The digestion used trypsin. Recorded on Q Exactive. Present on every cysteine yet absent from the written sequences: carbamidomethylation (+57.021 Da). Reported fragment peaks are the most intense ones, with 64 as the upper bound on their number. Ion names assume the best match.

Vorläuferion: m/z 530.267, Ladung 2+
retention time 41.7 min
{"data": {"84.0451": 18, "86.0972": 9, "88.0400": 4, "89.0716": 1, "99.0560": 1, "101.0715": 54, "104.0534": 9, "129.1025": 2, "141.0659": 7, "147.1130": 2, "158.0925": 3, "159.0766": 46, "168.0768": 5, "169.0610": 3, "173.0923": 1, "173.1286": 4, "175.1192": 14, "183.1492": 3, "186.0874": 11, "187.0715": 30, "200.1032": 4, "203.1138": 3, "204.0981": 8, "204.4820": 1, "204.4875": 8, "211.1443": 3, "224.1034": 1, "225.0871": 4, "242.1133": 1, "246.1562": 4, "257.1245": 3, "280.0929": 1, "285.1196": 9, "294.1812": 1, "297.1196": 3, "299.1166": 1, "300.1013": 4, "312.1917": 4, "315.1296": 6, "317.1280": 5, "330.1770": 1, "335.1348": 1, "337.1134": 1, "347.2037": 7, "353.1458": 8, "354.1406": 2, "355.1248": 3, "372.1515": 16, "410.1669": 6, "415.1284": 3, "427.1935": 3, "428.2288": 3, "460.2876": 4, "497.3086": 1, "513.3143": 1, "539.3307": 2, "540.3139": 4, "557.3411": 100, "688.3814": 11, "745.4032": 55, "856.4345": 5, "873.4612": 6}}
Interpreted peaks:
m/z 175.1192: y1
m/z 246.1562: y2
m/z 347.2037: y3
m/z 460.2876: y4
m/z 557.3411: y5
m/z 688.3814: y6
m/z 745.4032: y7
m/z 873.4612: y8
m/z 187.0715: b2
m/z 315.1296: b3
m/z 372.1515: b4
m/z 158.0925: y1-NH3
m/z 330.1770: y3-NH3
m/z 539.3307: y5-H2O
m/z 540.3139: y5-NH3
m/z 856.4345: y8-NH3
m/z 428.2288: y8-H2O++
m/z 169.0610: b2-H2O
m/z 297.1196: b3-H2O
m/z 354.1406: b4-H2O
m/z 355.1248: b4-NH3
m/z 88.0400: a1
m/z 159.0766: a2
m/z 173.0923: internal TA
m/z 183.1492: internal PL-CO
m/z 186.0874: internal QG
m/z 200.1032: internal AQ
m/z 211.1443: internal PL
m/z 257.1245: internal AQG
m/z 294.1812: internal PLT-H2O
m/z 312.1917: internal PLT
m/z 317.1280: internal QGM
m/z 84.0451: imm Q-NH3
m/z 86.0972: imm L/I
m/z 101.0715: imm Q
m/z 104.0534: imm M
Sequence: DAQGMPLTAR [0.99]
Calculated mass: 1058.5179 Da; Intensity explained: 84%; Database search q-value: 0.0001; Neutral mass: 1058.519 Da